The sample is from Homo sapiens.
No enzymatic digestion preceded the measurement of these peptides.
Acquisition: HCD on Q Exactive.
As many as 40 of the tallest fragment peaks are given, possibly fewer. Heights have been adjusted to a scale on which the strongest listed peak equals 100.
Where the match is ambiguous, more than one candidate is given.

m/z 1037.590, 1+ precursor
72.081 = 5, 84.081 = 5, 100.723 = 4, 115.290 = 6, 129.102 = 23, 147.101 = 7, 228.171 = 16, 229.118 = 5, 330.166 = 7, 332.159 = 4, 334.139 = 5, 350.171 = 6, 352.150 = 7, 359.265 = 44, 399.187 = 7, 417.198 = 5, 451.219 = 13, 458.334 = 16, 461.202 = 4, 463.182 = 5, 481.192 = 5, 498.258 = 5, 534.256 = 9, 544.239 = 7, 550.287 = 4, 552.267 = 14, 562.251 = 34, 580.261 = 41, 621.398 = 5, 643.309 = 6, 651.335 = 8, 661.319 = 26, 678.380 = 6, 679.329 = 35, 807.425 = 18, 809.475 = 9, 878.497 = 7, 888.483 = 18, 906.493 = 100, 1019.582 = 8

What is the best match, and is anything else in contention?
VETSYVKVL [99%]

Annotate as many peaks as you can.
* 72.081 = imm. V
* 84.081 = imm. K-NH3
* 228.171 = internal VK
* 229.118 = b2
* 330.166 = b3
* 332.159 = internal SYV-H2O
* 334.139 = internal TSY-H2O
* 350.171 = internal SYV
* 352.150 = internal TSY
* 359.265 = y3
* 399.187 = b4-H2O
* 417.198 = b4
* 451.219 = internal TSYV
* 458.334 = y4
* 481.192 = internal ETSY
* 552.267 = a5
* 562.251 = b5-H2O
* 580.261 = b5
* 621.398 = y5
* 651.335 = a6
* 661.319 = b6-H2O
* 679.329 = b6
* 807.425 = b7
* 809.475 = y7
* 878.497 = a8
* 888.483 = b8-H2O
* 906.493 = b8
* 1019.582 = p-H2O